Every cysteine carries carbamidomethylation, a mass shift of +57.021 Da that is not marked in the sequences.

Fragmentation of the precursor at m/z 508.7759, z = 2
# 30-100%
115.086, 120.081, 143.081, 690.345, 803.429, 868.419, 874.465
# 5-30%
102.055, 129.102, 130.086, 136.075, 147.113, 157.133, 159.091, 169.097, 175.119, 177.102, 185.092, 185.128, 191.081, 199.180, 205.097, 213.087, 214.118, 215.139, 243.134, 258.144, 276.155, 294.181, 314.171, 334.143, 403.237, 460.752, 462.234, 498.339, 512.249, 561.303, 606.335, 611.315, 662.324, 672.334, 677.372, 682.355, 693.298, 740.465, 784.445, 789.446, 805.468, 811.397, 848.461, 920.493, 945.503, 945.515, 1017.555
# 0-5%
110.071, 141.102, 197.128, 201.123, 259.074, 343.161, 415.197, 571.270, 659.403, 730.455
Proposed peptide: AAALEVWEK
Confidence: almost certain, 99%
Other candidates: n/a
Modifications: none; Chemical formula: C47H73N11O14; Residues the ladder does not order: none
Annotation:
143.08 b2
874.47 y7
115.09 a2
690.35 y5
803.43 y6
462.23 y3
214.12 b3
561.30 y4
147.11 y1
129.10 y1-18
102.06 E immonium
130.09 y1-17
945.50 y8
276.16 y2
314.17 int. ALE
672.33 y5-18
258.14 y2-18
159.09 W immonium
415.20 int. EVW

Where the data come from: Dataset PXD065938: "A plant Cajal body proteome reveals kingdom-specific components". Species sampled: Nicotiana benthamiana. Conditions of this sample: material: leaf nuclear fractions and isolated Cajal bodies; extract: fluorescence-activated sorted nuclei and particles, crosslink reversed; method: label-free, Orbitrap Exploris 480, top20 HCD; pooled peak list. The peptides result from digestion with trypsin. Fragment peaks have been charge-reduced to 1+ wherever their charge could be determined.